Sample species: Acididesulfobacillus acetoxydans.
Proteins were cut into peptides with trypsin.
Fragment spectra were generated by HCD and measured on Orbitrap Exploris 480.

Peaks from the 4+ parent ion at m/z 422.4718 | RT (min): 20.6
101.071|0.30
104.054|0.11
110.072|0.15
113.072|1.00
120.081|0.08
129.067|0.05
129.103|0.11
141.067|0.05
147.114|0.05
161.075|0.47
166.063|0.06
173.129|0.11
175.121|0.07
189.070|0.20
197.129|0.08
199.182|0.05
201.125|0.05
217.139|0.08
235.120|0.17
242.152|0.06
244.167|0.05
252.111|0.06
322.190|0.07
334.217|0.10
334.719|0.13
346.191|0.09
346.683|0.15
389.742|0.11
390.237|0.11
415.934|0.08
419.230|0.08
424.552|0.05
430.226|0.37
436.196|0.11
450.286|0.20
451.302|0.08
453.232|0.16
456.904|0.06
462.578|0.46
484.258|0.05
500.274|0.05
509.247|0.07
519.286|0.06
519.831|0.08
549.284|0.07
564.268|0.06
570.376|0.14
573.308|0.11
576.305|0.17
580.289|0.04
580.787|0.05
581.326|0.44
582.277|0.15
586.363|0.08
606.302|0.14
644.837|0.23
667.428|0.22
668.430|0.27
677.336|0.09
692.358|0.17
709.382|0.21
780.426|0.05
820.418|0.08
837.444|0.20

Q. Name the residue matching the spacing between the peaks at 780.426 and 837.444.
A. Difference 57.018, in line with glycine (G) (residue mass 57.021).

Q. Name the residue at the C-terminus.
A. K, that is, lysine.

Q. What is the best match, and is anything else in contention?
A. GMLPHNSLGAQMFRK
Estimated probability: 0.99
Next best: none

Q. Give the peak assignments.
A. 101.071 is imm. Q, 104.054 is imm. M, 110.072 is imm. H, 120.081 is imm. F, 129.067 is internal GA, 129.103 is y1-H2O, 147.114 is y1, 161.075 is a2, 173.129 is internal SL-CO, 189.070 is b2, 201.125 is internal SL, 235.120 is internal PH, 242.152 is internal LGA, 252.111 is internal HN, 346.683 is y5-NH3^2+, 419.230 is y7^2+, 430.226 is y11^3+, 436.196 is internal PHNS, 450.286 is y3, 462.578 is y12^3+, 500.274 is y13^3+, 519.286 is y9^2+, 549.284 is internal PHNSL, 576.305 is y10^2+, 581.326 is y4, 606.302 is internal PHNSLG, 644.837 is y11^2+, 692.358 is y5-NH3, 709.382 is y5, 780.426 is y6, 820.418 is y7-NH3, 837.444 is y7

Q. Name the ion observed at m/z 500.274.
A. The annotation at m/z 500.274 is y13^3+, which stands for the last 13 residues (LPHNSLGAQMFRK), charge 3+.

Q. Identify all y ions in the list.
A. y1, y3, y4, y5, y6, y7, y9, y10, y11, y12 and y13.